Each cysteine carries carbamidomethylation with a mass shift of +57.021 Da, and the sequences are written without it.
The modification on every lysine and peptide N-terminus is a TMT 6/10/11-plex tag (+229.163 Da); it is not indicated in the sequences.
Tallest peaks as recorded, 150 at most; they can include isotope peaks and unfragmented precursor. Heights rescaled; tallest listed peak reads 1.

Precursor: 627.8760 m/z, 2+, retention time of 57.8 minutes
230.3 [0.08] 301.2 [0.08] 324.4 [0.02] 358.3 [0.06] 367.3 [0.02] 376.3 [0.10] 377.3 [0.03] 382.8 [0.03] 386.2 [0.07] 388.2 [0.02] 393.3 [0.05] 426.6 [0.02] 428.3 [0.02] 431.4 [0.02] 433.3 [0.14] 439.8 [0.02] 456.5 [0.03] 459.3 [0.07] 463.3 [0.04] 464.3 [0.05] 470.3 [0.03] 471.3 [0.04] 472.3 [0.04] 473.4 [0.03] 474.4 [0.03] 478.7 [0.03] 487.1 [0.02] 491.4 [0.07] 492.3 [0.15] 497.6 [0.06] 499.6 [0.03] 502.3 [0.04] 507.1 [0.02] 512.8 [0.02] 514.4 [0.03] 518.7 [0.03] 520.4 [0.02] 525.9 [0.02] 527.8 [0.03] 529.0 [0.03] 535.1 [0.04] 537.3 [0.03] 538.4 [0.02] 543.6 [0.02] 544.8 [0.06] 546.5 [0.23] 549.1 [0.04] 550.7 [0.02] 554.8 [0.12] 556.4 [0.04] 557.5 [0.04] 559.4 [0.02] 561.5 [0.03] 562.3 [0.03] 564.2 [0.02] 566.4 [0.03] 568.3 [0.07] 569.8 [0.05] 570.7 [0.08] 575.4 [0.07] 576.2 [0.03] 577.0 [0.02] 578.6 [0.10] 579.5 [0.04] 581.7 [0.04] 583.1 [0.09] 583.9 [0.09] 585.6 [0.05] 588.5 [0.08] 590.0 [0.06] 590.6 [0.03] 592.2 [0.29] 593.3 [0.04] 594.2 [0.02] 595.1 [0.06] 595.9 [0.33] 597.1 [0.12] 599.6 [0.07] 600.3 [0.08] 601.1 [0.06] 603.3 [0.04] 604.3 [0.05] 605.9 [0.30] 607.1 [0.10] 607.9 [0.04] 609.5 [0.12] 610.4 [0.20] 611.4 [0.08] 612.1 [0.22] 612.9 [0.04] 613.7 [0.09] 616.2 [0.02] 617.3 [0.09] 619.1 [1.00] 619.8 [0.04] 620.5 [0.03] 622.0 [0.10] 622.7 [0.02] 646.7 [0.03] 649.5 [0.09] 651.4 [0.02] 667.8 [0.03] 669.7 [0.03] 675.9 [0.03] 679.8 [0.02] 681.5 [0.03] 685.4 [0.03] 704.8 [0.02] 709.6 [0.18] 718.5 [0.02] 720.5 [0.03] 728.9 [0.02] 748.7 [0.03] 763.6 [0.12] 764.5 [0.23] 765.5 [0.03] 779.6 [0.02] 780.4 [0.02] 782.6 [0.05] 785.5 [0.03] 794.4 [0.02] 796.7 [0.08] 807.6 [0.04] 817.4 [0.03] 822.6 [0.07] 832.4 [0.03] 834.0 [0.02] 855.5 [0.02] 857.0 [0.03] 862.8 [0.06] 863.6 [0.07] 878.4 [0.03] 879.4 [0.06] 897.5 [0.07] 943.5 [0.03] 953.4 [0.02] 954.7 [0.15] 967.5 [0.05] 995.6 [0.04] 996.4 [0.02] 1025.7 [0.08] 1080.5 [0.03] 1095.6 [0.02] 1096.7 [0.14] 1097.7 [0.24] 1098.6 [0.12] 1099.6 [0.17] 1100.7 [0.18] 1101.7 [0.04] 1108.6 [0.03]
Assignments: 376.3 y1 +K; 433.3 y2 +G; 954.7 y7; 301.2 b1 +A; 459.3 b3 +GT; 822.6 b6 +SYL; 779.6 y5-NH3; 431.4 a3; 546.5 y3 or b4; 709.6 y4 or b5; 619.1 prec-H2O++; 377.3 y1 M+1
First choice: AGTSYLGK
Reliability: 99%
Monoisotopic mass: 1253.7385 Da
Bonds covered: 4 of 7
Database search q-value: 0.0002
Protein: Pleckstrin homology domain-containing family M member 2 (PLEKHM2, Q8IWE5)
Position in protein: 782-789
Taxon: Homo sapiens

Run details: The origin of the sample is Homo sapiens. Enzyme used for proteolysis: trypsin. Spectra were acquired by CID fragmentation; the instrument was Orbitrap Fusion Lumos. Expect fragment mass errors of up to 0.5 m/z.